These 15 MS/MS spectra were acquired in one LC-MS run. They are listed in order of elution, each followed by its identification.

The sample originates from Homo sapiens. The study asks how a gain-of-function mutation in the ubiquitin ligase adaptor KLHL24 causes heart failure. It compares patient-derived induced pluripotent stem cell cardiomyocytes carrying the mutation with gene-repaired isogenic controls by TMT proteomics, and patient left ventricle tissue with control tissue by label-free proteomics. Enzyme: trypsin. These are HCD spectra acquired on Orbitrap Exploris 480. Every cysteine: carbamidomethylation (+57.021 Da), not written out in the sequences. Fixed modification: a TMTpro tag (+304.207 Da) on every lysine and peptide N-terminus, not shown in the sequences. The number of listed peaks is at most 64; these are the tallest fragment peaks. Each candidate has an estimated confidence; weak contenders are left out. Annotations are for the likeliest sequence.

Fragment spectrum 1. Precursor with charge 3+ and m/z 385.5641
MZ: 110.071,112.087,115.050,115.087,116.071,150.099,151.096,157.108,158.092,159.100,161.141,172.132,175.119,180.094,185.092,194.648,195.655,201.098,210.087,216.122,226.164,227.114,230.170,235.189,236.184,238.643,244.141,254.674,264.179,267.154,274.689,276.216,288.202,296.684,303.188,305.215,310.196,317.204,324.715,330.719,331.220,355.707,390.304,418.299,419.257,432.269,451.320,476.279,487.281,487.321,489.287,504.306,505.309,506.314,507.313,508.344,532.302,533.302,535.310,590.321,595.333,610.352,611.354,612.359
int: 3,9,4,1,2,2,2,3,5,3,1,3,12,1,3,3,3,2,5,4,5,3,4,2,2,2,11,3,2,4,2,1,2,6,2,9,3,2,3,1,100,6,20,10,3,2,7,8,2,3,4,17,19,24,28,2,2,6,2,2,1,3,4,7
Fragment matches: {"451.320": "y1", "226.164": "y1++", "508.344": "y2", "254.674": "y2++", "419.257": "b2", "476.279": "b3", "533.302": "b4", "590.321": "b5", "505.309": "a4", "305.215": "whole tag"}
ID: GGGGGGGK - high

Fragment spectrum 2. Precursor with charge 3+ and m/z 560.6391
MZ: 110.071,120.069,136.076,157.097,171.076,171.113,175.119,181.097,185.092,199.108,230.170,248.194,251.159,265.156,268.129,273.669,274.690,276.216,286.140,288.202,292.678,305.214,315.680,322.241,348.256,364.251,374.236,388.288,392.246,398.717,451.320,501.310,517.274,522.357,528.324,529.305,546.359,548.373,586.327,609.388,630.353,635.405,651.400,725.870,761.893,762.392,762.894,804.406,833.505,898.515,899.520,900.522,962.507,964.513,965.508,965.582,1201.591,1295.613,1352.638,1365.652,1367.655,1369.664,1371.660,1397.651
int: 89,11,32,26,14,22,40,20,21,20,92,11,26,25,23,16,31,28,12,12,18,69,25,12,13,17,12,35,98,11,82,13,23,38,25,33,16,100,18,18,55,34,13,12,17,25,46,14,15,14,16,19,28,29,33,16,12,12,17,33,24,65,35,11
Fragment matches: {"451.320": "y1", "522.357": "y2", "609.388": "y3", "517.274": "y6++", "630.353": "b3-NH3", "315.680": "b3-NH3++", "348.256": "a1", "136.076": "Imm-Y", "305.214": "whole tag"}
ID: ARDYCTSAK - very high

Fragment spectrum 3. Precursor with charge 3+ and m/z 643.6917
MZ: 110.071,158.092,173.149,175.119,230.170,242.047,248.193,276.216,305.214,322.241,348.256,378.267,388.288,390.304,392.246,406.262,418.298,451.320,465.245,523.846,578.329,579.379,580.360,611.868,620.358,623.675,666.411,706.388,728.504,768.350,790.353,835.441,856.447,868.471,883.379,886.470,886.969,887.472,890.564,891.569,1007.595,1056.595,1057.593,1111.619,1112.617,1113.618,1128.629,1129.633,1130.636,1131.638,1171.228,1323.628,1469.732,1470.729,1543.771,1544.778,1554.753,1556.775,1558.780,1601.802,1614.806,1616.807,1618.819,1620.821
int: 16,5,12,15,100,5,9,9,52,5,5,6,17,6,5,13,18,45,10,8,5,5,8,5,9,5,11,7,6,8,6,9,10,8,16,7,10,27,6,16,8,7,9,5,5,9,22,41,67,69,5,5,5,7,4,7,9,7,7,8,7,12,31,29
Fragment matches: {"451.320": "y1", "523.846": "y3++", "406.262": "b1", "768.350": "b4", "883.379": "b5", "378.267": "a1", "305.214": "whole tag"}
ID: TCSDDYKK - high

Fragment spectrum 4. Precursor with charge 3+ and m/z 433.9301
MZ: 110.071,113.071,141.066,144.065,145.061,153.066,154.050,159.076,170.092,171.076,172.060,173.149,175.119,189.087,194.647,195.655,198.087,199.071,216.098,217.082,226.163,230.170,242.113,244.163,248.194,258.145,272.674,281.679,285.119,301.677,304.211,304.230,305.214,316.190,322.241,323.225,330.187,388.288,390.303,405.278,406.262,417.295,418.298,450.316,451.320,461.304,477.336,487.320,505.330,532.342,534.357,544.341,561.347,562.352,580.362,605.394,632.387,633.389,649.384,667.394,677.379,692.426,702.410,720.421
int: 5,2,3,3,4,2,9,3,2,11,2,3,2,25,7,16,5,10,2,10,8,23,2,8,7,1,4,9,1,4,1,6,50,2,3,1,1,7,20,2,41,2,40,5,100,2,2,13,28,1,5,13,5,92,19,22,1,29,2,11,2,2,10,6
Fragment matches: {"451.320": "y1", "226.163": "y1++", "580.362": "y2", "667.394": "y3", "418.298": "b1", "505.330": "b2", "562.352": "b3", "633.389": "b4", "720.421": "b5", "281.679": "y2-H2O++", "649.384": "y3-H2O", "487.320": "b2-H2O", "544.341": "b3-H2O", "702.410": "b5-H2O", "390.303": "a1", "477.336": "a2", "534.357": "a3", "605.394": "a4", "692.426": "a5", "141.066": "internal-AS-H2O", "145.061": "internal-SG", "159.076": "internal-AS", "189.087": "internal-SE-CO", "198.087": "internal-SGA-H2O", "199.071": "internal-SE-H2O", "216.098": "internal-SGA", "217.082": "internal-SE", "305.214": "whole tag"}
ID: ISGASEK - very high

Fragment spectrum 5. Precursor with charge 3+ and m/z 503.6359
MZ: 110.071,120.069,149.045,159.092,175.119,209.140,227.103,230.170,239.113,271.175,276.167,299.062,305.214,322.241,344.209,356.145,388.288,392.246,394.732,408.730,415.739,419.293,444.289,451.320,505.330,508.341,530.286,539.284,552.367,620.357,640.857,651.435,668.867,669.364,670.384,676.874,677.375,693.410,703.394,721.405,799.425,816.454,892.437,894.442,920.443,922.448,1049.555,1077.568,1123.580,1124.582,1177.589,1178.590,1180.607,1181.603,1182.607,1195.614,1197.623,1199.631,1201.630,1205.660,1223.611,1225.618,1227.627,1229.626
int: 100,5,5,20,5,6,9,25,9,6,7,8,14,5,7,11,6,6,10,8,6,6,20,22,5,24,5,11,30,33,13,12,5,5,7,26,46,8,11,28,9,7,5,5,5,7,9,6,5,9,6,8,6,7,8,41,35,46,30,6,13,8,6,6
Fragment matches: {"451.320": "y1", "552.367": "y2", "651.435": "y3", "392.246": "b1", "505.330": "b2", "620.357": "b3", "721.405": "b4", "703.394": "b4-H2O", "693.410": "a4", "110.071": "Imm-H", "305.214": "whole tag"}
ID: SLDTHVTK - very high

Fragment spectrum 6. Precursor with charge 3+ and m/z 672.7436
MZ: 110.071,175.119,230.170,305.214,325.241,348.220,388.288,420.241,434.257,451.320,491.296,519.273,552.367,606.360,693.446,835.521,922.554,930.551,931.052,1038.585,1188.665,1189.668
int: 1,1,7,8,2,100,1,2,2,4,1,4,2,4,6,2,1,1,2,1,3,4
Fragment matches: {"451.320": "y1", "552.367": "y2", "835.521": "y5", "922.554": "y6", "420.241": "b1", "491.296": "b3++", "305.214": "whole tag"}
ID: DKEISPSVTK - high

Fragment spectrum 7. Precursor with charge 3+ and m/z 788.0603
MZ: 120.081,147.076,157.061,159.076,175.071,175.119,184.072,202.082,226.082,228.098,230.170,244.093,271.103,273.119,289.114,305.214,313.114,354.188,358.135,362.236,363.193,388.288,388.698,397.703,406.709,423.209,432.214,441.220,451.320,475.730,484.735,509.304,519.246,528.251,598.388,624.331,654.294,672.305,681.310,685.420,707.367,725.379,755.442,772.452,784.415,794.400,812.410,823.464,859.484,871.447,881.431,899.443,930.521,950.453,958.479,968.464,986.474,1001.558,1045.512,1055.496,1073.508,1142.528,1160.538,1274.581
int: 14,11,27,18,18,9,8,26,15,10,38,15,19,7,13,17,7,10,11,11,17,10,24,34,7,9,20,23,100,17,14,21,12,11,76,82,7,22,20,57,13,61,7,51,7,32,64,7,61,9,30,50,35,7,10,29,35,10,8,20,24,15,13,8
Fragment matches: {"451.320": "y1", "598.388": "y2", "685.420": "y3", "772.452": "y4", "859.484": "y5", "930.521": "y6", "1001.558": "y7", "362.236": "b1", "509.304": "b2", "624.331": "b3", "725.379": "b4", "812.410": "b5", "899.443": "b6", "986.474": "b7", "1073.508": "b8", "1160.538": "b9", "1274.581": "b10", "707.367": "b4-H2O", "794.400": "b5-H2O", "881.431": "b6-H2O", "968.464": "b7-H2O", "1055.496": "b8-H2O", "1142.528": "b9-H2O", "784.415": "a5", "871.447": "a6", "958.479": "a7", "1045.512": "a8", "147.076": "internal-SS-CO", "157.061": "internal-SS-H2O", "159.076": "internal-SA", "175.071": "internal-SS", "184.072": "internal-SN-H2O", "202.082": "internal-SN", "271.103": "internal-SSN-H2O", "273.119": "internal-NSA", "289.114": "internal-SSN", "120.081": "Imm-F", "305.214": "whole tag"}
ID: GFDTSSSSSNSAASSSFK - very high

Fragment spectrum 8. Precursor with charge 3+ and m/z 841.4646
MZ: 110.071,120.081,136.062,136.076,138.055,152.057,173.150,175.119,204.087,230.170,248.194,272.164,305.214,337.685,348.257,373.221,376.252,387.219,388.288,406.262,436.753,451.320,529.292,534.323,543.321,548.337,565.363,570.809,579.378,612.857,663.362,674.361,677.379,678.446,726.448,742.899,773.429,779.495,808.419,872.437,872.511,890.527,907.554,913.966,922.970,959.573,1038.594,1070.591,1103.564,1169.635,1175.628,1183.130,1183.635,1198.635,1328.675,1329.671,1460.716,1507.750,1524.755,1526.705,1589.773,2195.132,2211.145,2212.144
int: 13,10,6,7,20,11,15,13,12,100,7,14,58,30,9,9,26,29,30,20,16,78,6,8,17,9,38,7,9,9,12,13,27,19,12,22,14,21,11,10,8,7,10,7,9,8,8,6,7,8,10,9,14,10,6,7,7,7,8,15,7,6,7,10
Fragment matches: {"451.320": "y1", "565.363": "y2", "678.446": "y3", "779.495": "y4", "907.554": "y5", "1038.594": "y6", "1169.635": "y7", "406.262": "b1", "534.323": "b2", "663.362": "b3", "548.337": "b4++", "612.857": "b5++", "677.379": "b6++", "742.899": "b7++", "808.419": "b8++", "922.970": "b10++", "890.527": "y5-NH3", "913.966": "b10-H2O++", "305.214": "whole tag"}
ID: TQEKEEMMQTLNK - very high

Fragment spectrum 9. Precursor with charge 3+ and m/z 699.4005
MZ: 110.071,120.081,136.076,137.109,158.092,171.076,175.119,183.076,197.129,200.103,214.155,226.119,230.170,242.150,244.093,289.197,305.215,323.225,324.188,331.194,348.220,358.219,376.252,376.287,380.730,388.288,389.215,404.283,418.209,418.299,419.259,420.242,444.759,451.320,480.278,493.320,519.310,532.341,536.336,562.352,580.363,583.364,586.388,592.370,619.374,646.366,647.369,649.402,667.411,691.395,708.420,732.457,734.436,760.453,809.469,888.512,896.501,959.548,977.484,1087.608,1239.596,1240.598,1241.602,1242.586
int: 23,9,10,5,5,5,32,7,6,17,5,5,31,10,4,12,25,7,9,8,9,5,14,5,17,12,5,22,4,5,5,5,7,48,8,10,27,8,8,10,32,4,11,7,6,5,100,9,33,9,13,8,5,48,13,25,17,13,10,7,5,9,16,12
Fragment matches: {"451.320": "y1", "580.363": "y2", "708.420": "y3", "809.469": "y4", "896.501": "y5", "404.283": "b1", "519.310": "b2", "647.369": "b3", "760.453": "b4", "888.512": "b5", "959.548": "b6", "1087.608": "b7", "562.352": "y2-H2O", "691.395": "y3-NH3", "376.287": "a1", "619.374": "a3", "732.457": "a4", "200.103": "internal-QA", "214.155": "internal-QL-CO", "242.150": "internal-QL", "244.093": "internal-DQ", "305.215": "whole tag"}
ID: VDQLQAQLSTQEK - very high

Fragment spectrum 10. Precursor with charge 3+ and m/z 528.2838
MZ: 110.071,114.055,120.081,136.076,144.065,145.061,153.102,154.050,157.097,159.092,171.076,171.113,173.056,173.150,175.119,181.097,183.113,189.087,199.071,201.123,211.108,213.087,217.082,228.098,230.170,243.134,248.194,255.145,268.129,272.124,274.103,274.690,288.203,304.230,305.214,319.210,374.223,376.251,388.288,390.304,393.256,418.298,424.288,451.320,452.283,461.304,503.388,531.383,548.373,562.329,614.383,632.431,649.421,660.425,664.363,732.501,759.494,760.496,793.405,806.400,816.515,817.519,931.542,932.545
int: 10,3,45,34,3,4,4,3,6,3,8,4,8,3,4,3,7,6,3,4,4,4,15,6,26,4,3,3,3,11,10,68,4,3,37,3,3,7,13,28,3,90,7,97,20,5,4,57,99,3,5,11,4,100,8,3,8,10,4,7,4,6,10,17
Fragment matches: {"451.320": "y1", "614.383": "y2", "376.251": "b1", "562.329": "b2", "806.400": "b4", "136.076": "Imm-Y", "159.092": "Imm-W", "305.214": "whole tag"}
ID: AWEDYYK - very high
Probably mixed in: IIEVGDTPK, 3+, precursor 527.32. Ions: b2 531.383, y2 548.373, y3 649.421, b3 660.425, b4 759.494, b5 816.515, b6 931.542

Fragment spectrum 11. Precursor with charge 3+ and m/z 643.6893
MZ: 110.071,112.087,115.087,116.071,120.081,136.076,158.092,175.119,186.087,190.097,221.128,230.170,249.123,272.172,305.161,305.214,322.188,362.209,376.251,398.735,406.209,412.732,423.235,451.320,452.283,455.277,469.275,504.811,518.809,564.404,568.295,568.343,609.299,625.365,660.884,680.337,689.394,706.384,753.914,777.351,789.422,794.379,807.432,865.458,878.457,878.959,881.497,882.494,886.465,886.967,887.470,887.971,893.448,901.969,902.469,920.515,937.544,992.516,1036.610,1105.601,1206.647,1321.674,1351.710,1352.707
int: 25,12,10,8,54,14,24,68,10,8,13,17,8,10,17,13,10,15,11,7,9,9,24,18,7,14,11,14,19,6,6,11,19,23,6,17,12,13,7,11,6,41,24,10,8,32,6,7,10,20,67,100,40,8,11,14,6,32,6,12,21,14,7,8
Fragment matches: {"175.119": "y1", "322.188": "y2", "423.235": "y3", "609.299": "y5", "680.337": "y6", "794.379": "y7", "893.448": "y8", "992.516": "y9", "1105.601": "y10", "1206.647": "y11", "1321.674": "y12", "452.283": "b1", "362.209": "b3++", "412.732": "b4++", "937.544": "b5", "469.275": "b5++", "1036.610": "b6", "518.809": "b6++", "568.343": "b7++", "625.365": "b8++", "660.884": "b9++", "689.394": "b10++", "753.914": "b11++", "158.092": "y1-NH3", "305.161": "y2-NH3", "406.209": "y3-NH3", "777.351": "y7-NH3", "706.384": "b3-NH3", "807.432": "b4-NH3", "920.515": "b5-NH3", "186.087": "internal-NA", "221.128": "internal-TF-CO", "249.123": "internal-TF", "112.087": "Imm-R-NH3", "120.081": "Imm-F", "305.214": "whole tag"}
ID: FRDTIVVNAGETFR - very high

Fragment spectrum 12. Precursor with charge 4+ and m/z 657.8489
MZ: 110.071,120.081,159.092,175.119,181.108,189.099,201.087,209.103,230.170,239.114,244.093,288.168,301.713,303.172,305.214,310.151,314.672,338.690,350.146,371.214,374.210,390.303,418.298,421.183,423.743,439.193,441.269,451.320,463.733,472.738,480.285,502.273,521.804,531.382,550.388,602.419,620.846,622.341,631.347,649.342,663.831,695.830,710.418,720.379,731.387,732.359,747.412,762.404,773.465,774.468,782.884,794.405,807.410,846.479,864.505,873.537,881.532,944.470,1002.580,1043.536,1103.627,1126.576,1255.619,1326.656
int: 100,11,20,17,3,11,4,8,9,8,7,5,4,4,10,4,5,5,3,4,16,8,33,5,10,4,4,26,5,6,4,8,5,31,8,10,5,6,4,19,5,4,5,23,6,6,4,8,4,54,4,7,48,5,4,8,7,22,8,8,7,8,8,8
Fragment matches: {"451.320": "y1", "550.388": "y2", "710.418": "y3", "303.172": "b2++", "338.690": "b3++", "747.412": "b4", "374.210": "b4++", "846.479": "b5", "423.743": "b5++", "480.285": "b6++", "631.347": "b9++", "731.387": "b11++", "521.804": "b7-H2O++", "622.341": "b9-H2O++", "110.071": "Imm-H", "159.092": "Imm-W", "305.214": "whole tag"}
ID: YHAAVLTNSAEWEAACVK - very high
Probably mixed in: ILAGDVETHAEM[Oxidation]VHSAFQAQR, 4+, precursor 658.34. Ions: y1 175.119, y4 502.273, b2 531.382, b3 602.419, y5 649.342, y6 720.379, b5 774.468, y7 807.410, b6 873.537, y8 944.470, b7 1002.580, y9 1043.536, b8 1103.627

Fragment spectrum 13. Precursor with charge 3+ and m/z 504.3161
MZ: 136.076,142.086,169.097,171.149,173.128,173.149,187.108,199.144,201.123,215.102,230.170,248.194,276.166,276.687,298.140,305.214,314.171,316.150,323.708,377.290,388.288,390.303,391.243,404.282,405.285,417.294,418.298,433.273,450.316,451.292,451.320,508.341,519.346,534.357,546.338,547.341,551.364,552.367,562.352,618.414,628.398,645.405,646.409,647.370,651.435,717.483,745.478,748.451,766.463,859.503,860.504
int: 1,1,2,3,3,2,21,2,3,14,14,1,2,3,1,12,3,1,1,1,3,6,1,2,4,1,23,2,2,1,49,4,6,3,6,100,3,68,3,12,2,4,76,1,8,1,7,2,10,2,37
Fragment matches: {"451.320": "y1", "552.367": "y2", "276.687": "y2++", "651.435": "y3", "766.463": "y4", "433.273": "y5++", "418.298": "b1", "547.341": "b2", "646.409": "b3", "745.478": "b4", "860.504": "b5", "534.357": "y2-H2O", "748.451": "y4-H2O", "628.398": "b3-H2O", "390.303": "a1", "519.346": "a2", "618.414": "a3", "717.483": "a4", "171.149": "internal-VV-CO", "173.128": "internal-VT-CO", "187.108": "internal-VD-CO", "199.144": "internal-VV", "201.123": "internal-VT", "215.102": "internal-VD", "298.140": "internal-DVT-H2O", "314.171": "internal-VVD", "316.150": "internal-DVT", "305.214": "whole tag"}
ID: LEVVDVTK - very high

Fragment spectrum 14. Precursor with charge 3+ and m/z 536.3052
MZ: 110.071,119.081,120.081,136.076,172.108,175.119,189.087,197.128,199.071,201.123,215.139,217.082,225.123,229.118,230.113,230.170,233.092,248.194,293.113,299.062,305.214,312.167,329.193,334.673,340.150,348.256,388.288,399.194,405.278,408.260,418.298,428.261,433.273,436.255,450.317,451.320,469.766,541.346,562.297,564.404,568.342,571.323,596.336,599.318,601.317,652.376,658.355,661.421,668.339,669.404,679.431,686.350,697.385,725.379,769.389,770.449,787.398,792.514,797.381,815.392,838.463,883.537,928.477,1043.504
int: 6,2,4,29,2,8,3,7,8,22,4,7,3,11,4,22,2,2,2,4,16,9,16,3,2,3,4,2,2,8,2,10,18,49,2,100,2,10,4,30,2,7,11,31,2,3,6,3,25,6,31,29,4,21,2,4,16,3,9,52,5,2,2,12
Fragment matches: {"451.320": "y1", "564.404": "y2", "679.431": "y3", "792.514": "y4", "436.255": "b1", "599.318": "b2", "686.350": "b3", "815.392": "b4", "928.477": "b5", "1043.504": "b6", "661.421": "y3-H2O", "668.339": "b3-H2O", "797.381": "b4-H2O", "408.260": "a1", "571.323": "a2", "658.355": "a3", "787.398": "a4", "189.087": "internal-SE-CO", "199.071": "internal-SE-H2O", "201.123": "internal-ID-CO", "217.082": "internal-SE", "229.118": "internal-ID", "136.076": "Imm-Y", "305.214": "whole tag"}
ID: MYSEIDIK - very high

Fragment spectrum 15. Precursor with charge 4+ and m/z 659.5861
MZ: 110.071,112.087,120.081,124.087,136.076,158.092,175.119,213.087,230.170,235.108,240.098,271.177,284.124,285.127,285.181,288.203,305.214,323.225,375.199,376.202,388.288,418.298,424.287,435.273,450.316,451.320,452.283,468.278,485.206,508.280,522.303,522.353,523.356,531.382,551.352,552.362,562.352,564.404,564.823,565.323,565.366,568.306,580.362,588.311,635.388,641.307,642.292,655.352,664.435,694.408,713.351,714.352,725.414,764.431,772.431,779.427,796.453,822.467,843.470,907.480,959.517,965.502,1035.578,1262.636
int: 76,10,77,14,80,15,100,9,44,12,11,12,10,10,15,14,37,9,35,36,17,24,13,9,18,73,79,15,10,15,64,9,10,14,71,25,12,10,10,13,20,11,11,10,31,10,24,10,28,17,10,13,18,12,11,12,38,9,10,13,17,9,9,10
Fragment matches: {"175.119": "y1", "288.203": "y2", "435.273": "y3", "522.303": "y4", "635.388": "y5", "764.431": "y6", "965.502": "y8", "452.283": "b1", "551.352": "b2", "664.435": "b3", "1035.578": "b7", "655.352": "b9++", "158.092": "y1-NH3", "271.177": "y2-NH3", "1262.636": "y11-CH4SO", "424.287": "a1", "523.356": "a2", "235.108": "internal-SF", "110.071": "Imm-H", "112.087": "Imm-R-NH3", "120.081": "Imm-F", "305.214": "whole tag"}
ID: FVLQDGAHHM[Oxidation]VDSNEISFIR - very high
Probably mixed in: FLEQQNAALAAEVNR, 3+, precursor 660.03. Ions: b2 565.366, y5 588.311, b3 694.408, y7 772.431, b4 822.467, y8 843.470